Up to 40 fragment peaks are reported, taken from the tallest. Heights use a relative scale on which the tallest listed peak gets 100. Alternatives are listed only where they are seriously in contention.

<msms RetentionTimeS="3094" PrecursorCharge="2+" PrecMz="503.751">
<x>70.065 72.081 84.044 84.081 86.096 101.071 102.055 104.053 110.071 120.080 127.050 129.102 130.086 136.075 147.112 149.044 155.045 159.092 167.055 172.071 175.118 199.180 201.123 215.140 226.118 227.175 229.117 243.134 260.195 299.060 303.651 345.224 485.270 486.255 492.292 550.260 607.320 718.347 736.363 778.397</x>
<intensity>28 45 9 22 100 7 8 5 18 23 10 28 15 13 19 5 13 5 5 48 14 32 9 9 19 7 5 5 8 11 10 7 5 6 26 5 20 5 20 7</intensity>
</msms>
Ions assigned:
m/z 72.081: immonium V
m/z 84.044: immonium E-H2O
m/z 86.096: immonium L/I
m/z 102.055: immonium E
m/z 120.080: immonium F
m/z 155.045: b2-NH3
m/z 172.071: b2
m/z 175.118: y1
m/z 201.123: internal-VE-CO
m/z 229.117: internal-VE
m/z 345.224: y3
m/z 492.292: y4
m/z 607.320: y5
m/z 718.347: y6-H2O
m/z 736.363: y6
Best candidate: GNVEDFGLR
Estimated confidence: very strong
Modifications: none
Formula: C43H67N13O15
Theoretical neutral mass: 1005.4880 Da
Explained intensity: 54%
Bond coverage: 6 of 8
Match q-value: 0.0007
From protein: Mitoguardin 1 (MIGA1, Q8NAN2)
Location: 308-316
Stretches of unproven order: G1-N2, G7-L8

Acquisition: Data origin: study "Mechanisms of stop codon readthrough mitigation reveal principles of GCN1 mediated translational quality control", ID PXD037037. Species in the dataset: Caenorhabditis elegans and Homo sapiens. The protein sample was treated with trypsin for digestion. Instrument: Q Exactive HF, HCD.